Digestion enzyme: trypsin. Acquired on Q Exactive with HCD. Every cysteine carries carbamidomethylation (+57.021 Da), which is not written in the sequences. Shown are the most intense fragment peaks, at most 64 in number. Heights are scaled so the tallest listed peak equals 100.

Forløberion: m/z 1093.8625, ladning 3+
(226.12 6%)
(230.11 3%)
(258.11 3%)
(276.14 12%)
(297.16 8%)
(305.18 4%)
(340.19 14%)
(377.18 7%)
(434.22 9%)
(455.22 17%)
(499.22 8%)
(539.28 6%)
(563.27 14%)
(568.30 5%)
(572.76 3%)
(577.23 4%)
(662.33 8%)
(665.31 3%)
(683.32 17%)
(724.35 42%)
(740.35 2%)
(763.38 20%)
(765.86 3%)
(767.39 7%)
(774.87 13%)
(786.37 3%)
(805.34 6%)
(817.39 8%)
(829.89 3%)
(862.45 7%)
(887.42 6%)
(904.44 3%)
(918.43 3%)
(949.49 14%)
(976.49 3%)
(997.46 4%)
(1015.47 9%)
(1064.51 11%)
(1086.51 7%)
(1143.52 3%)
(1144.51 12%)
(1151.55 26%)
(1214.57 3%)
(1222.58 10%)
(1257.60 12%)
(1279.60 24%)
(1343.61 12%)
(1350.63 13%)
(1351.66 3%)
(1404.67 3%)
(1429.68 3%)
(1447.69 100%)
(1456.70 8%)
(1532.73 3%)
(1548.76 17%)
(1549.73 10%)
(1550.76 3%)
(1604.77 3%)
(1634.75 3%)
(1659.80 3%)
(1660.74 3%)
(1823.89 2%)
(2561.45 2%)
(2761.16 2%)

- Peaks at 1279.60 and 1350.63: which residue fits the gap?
  The interval measures 71.03 and matches alanine (A), residue mass 71.04.

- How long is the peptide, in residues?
  31 residues in total.

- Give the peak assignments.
  305.18 -> y3 +SAK, 434.22 -> y4 +E, 563.27 -> y5 +E, 662.33 -> y6 +V, 763.38 -> y7 +T, 862.45 -> y8 +V, 949.49 -> y9 +S, 1064.51 -> y10 +D, 1151.55 -> y11 +S, 1222.58 -> y12 +A, 1279.60 -> y13 +G, 1350.63 -> y14 +A, 1447.69 -> y15 +P, 724.35 -> y15(2+), 1548.76 -> y16 +T, 774.87 -> y16(2+), 1823.89 -> y18 +FQ, 1604.77 -> y30(2+), 297.16 -> b3 +AQP, 539.28 -> b5 +LE, 767.39 -> b7 +DL, 1086.51 -> b10 +DGF, 1214.57 -> b11 +Q, 1343.61 -> b12 +E, 1456.70 -> b13 +L, 1429.68 -> y15-H2O, 765.86 -> y16-H2O(2+), 1659.80 -> y17-NH3, 829.89 -> y17-H2O(2+), 226.12 -> int(QP), 230.11 -> int(QT), 258.11 -> int(QE), 276.14 -> int(FQ), 340.19 -> int(PLE), 377.18 -> int(FQT), 455.22 -> int(PLED), 499.22 -> int(PAGASD), 568.30 -> int(PLEDL), 683.32 -> int(PLEDLD)

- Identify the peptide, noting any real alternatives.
  1. AQPLEDLDGFQELFQTPAGASDSVTVEESAK [near certain, 99%]

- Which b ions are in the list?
  b3, b5, b7, b10, b11, b12 and b13.

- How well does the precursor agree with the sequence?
  Theory gives m/z 1093.8562; the error is then +5.8 ppm.

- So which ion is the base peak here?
  The m/z 1447.69 peak is y15, meaning the last 15 residues (PAGASDSVTVEESAK), charge 1+.

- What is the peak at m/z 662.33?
  The peak at m/z 662.33 is y6: the last 6 residues (VEESAK), charge 1+.